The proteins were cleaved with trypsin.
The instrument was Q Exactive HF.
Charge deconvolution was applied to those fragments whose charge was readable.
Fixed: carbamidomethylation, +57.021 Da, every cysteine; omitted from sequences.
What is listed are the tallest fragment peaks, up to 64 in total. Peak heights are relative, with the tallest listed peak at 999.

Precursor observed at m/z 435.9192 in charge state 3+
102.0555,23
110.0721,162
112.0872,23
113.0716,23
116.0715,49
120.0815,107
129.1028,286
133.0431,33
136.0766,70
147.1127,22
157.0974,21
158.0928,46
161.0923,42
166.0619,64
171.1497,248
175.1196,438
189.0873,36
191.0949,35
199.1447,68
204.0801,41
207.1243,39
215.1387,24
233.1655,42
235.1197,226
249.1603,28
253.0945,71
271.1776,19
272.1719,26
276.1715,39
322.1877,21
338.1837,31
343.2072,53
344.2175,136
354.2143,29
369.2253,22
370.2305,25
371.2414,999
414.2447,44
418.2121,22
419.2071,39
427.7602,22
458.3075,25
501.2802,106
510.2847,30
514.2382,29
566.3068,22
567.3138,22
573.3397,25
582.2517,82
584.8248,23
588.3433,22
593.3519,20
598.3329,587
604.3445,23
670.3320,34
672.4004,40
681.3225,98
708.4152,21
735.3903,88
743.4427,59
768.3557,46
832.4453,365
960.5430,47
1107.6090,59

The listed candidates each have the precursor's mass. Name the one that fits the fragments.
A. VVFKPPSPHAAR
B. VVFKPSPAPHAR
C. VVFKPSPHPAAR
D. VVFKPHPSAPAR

D: VVFKPHPSAPAR.

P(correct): 99%
Marked peaks: 110.07 (imm H) | 112.09 (imm R-NH3) | 120.08 (imm F) | 158.09 (y1-NH3) | 171.15 (a2) | 175.12 (y1) | 199.14 (b2) | 207.12 (internal-PH-CO) | 235.12 (internal-PH) | 276.17 (internal-FK) | 343.21 (y3) | 414.24 (y4) | 419.21 (internal-PHPS) | 501.28 (y5) | 510.28 (internal-FKPH) | 598.33 (y6) | 708.42 (b6) | 735.39 (y7) | 832.45 (y8) | 960.54 (y9) | 1107.61 (y10)